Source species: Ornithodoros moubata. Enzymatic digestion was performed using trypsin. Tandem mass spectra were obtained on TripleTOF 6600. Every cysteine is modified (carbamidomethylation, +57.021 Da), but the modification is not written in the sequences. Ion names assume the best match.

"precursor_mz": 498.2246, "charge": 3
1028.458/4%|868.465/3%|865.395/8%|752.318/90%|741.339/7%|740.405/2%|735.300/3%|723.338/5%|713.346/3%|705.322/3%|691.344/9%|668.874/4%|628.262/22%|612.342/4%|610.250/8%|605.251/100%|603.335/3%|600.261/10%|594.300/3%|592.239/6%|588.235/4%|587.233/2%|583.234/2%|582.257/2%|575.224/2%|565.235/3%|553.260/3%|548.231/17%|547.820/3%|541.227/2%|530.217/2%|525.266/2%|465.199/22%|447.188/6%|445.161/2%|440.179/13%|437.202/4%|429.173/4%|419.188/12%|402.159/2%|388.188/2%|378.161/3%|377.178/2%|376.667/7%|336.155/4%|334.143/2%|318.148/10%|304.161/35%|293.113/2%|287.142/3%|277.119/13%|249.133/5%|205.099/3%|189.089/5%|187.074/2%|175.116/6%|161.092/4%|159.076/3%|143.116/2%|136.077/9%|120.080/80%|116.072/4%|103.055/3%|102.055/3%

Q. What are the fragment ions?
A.
| m/z | ion |
|---|---|
| 102.055 | immonium E |
| 120.080 | immonium F |
| 136.077 | immonium Y |
| 159.076 | int GE-CO |
| 161.092 | a2 |
| 175.116 | y1 |
| 187.074 | int GE |
| 189.089 | b2 |
| 205.099 | int FG |
| 277.119 | int FE |
| 287.142 | y2-NH3 |
| 293.113 | int EY |
| 304.161 | y2 |
| 318.148 | b3-H2O |
| 334.143 | int FGE |
| 336.155 | b3 |
| 376.667 | y6²⁺ |
| 378.161 | int TFE |
| 402.159 | y3-NH3 |
| 419.188 | y3 |
| 437.202 | a4 |
| 440.179 | int FEY |
| 447.188 | b4-H2O |
| 465.199 | b4 |
| 530.217 | y4-H2O |
| 541.227 | int TFEY |
| 548.231 | y4 |
| 553.260 | int FEYI |
| 587.233 | y5-H2O |
| 588.235 | y5-NH3 |
| 600.261 | a5 |
| 605.251 | y5 |
| 610.250 | b5-H2O |
| 628.262 | b5 |
| 713.346 | a6 |
| 723.338 | b6-H2O |
| 735.300 | y6-NH3 |
| 741.339 | b6 |
| 752.318 | y6 |
| 865.395 | y7 |
| 1028.458 | y8 |

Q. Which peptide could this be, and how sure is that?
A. STFEYIFGEDER 99%

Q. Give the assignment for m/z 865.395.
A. m/z: 865.395 | Ion: y7 | Description: the last 7 residues (IFGEDER), charge 1+

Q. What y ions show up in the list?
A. y1, y2, y3, y4, y5, y6, y7 and y8.

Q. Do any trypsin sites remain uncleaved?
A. Count: 0.

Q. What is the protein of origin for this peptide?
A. Vitellogenin-1 (A0A1Z5LIL2), residues 379 to 390; number of other genes with the same peptide: 1.